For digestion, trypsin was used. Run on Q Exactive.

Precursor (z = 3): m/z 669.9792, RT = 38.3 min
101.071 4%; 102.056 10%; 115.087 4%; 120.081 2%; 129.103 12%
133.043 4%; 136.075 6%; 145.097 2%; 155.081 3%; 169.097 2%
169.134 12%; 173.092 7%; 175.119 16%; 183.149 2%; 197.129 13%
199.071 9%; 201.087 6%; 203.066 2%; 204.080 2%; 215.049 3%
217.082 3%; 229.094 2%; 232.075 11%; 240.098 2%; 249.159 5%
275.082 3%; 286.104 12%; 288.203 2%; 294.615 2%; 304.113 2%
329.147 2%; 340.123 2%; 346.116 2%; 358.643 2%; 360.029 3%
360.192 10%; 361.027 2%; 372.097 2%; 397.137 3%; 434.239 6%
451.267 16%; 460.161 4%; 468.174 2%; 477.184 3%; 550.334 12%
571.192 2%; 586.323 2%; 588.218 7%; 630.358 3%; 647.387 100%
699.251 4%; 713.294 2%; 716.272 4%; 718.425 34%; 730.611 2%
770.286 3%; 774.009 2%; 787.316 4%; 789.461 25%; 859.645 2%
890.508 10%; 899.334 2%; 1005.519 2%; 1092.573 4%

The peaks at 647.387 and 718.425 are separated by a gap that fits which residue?
Spacing 71.038 -> alanine (A), residue mass 71.037.

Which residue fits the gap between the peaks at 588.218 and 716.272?
Gap 128.054: glutamine (Q), residue mass 128.059.

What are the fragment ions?
* 175.119 = y1
* 288.203 = y2
* 451.267 = y3
* 550.334 = y4
* 647.387 = y5
* 718.425 = y6
* 789.461 = y7
* 890.508 = y8
* 1092.573 = y10
* 232.075 = b2
* 346.116 = b3
* 460.161 = b4
* 588.218 = b5
* 716.272 = b6
* 787.316 = b7
* 434.239 = y3-17
* 630.358 = y5-17
* 571.192 = b5-17
* 699.251 = b6-17
* 770.286 = b7-17
* 899.334 = b8-17
* 204.080 = a2
* 145.097 = TA-28 internal
* 155.081 = TA-18 internal
* 169.097 = AP internal
* 169.134 = PV-28 internal
* 173.092 = TA internal
* 197.129 = PV internal
* 199.071 = ES-18 internal
* 201.087 = AE internal
* 203.066 = SD internal
* 217.082 = ES internal
* 229.094 = NN internal
* 275.082 = C[+57.0215]N internal
* 286.104 = SDT-18 internal
* 304.113 = SDT internal
* 329.147 = QAE internal
* 360.192 = PVY internal
* 101.071 = imm. Q
* 102.056 = imm. E
* 133.043 = imm. C(cam)
* 136.075 = imm. Y

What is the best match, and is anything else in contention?
AC[+57.0215]NNQQAESDTAAPVYIR
Assignment confidence: secure

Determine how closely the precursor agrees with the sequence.
By calculation the m/z is 669.9778, which means an error of +2.1 ppm.